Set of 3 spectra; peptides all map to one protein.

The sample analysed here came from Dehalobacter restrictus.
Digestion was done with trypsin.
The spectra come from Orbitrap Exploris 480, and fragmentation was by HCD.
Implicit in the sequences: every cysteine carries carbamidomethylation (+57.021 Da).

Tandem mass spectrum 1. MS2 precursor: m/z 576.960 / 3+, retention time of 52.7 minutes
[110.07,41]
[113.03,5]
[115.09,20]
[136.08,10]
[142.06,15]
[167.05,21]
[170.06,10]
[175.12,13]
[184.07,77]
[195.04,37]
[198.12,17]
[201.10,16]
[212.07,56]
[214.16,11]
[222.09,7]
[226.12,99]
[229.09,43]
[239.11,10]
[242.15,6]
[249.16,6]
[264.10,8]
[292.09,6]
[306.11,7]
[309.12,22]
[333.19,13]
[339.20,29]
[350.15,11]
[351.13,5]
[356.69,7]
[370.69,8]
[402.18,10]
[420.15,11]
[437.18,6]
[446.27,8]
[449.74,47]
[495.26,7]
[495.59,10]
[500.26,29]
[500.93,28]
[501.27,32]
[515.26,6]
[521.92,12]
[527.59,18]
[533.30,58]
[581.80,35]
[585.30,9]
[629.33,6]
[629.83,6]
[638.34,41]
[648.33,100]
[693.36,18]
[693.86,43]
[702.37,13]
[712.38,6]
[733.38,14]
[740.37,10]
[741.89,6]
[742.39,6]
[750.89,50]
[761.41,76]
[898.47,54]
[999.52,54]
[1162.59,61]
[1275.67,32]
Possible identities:
- NNPQIYTHIDSLSAR, 99%
Interpreted peaks: 110.07 imm(H); 136.08 imm(Y); 175.12 y1+; 198.12 internal PQ-CO; 201.10 a2+; 212.07 b2-NH3+; 214.16 internal QI-CO; 226.12 internal PQ; 229.09 b2+; 239.11 internal TH; 242.15 internal QI; 309.12 b3-NH3+; 333.19 y3+; 339.20 internal PQI; 402.18 internal YTH; 437.18 b4-NH3+; 446.27 y4+; 449.74 y8++; 500.26 y9++; 500.93 y13+++; 501.27 y13+++ M+1; 533.30 y5+; 581.80 y10++; 629.33 y11-H2O++; 629.83 y11-H2O++ M+1; 638.34 y11++; 648.33 y6+; 693.36 y12-H2O++; 693.86 y12-NH3++; 702.37 y12++; 740.37 internal PQIYTH; 741.89 y13-H2O++; 742.39 y13-H2O++ M+1; 750.89 y13++; 761.41 y7+; 898.47 y8+; 999.52 y9+; 1162.59 y10+; 1275.67 y11+

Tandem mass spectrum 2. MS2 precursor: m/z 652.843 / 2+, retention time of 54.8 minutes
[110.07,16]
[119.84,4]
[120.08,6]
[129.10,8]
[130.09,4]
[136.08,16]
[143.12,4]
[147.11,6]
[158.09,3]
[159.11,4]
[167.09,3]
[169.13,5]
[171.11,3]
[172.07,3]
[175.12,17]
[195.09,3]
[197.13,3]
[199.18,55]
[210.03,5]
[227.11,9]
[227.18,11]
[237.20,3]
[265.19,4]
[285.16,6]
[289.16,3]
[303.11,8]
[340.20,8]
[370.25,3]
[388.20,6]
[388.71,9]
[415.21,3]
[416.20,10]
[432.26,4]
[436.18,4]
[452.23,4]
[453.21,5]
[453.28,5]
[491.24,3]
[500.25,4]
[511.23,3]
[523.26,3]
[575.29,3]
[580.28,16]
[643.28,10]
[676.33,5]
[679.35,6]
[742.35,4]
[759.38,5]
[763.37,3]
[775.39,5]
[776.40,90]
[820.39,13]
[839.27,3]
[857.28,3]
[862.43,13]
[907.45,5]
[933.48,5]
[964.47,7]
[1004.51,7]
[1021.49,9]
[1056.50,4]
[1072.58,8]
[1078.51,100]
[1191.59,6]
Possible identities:
- IIGGGMPVGAYGGR, 99%
Interpreted peaks: 136.08 imm(Y); 143.12 internal IG-CO; 158.09 y1-NH3+; 169.13 internal PV-CO; 171.11 internal IG; 172.07 internal GGG; 175.12 y1+; 197.13 internal PV; 199.18 a2+; 227.18 b2+; 285.16 internal IGGG; 289.16 y3+; 303.11 internal GGGM; 388.71 y8++; 452.23 y4+; 523.26 y5+; 580.28 y6+; 679.35 y7+; 759.38 y8-NH3+; 776.40 y8+; 907.45 y9+; 964.47 y10+; 1021.49 y11+; 1078.51 y12+; 1191.59 y13+

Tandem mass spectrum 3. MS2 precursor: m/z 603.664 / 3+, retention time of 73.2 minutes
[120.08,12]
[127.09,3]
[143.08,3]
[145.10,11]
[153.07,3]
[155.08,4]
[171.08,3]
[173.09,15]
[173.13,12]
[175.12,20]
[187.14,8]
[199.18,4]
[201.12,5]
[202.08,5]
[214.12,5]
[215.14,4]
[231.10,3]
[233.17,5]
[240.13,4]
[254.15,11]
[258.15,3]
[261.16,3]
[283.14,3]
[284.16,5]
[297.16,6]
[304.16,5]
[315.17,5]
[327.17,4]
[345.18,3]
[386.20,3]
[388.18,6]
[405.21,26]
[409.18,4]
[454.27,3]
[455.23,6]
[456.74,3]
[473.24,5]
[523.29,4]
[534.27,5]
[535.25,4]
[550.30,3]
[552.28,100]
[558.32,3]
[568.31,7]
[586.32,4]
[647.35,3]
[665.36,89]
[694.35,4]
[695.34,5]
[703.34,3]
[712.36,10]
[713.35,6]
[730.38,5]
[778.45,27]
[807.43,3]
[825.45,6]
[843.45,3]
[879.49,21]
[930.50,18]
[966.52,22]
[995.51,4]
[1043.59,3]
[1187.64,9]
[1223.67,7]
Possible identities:
- ATVNSIGSLSTLLFTER, 99%
Interpreted peaks: 120.08 imm(F); 145.10 a2+; 155.08 b2-H2O+; 173.09 b2+; 173.13 internal TV-CO; 175.12 y1+; 187.14 internal TL-CO; 201.12 internal TV; 202.08 internal NS; 214.12 internal VN; 215.14 internal TL; 231.10 internal TE; 233.17 internal LF-CO; 240.13 internal SIG-H2O; 254.15 b3-H2O+; 258.15 internal SIG; 261.16 internal LF; 297.16 internal TVN-H2O; 304.16 y2+; 315.17 internal TVN; 345.18 internal SIGS; 386.20 b4+; 388.18 y3-NH3+; 405.21 y3+; 455.23 b5-H2O+; 473.24 b5+; 534.27 y4-H2O+; 535.25 y4-NH3+; 552.28 y4+; 558.32 a6+; 568.31 b6-H2O+; 586.32 b6+; 647.35 y5-H2O+; 665.36 y5+; 712.36 b8-H2O+; 730.38 b8+; 778.45 y6+; 825.45 b9-H2O+; 843.45 b9+; 879.49 y7+; 966.52 y8+; 1223.67 y11+

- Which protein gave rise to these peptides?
  Glutamate-1-semialdehyde 2,1-aminomutase (hemL, A0A857DP79).

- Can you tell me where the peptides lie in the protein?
  IIGGGMPVGAYGGR (265-278), NNPQIYTHIDSLSAR (316-330), ATVNSIGSLSTLLFTER (346-362).

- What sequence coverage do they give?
  The peptides cover 46 of the 425 residues, i.e. 11%.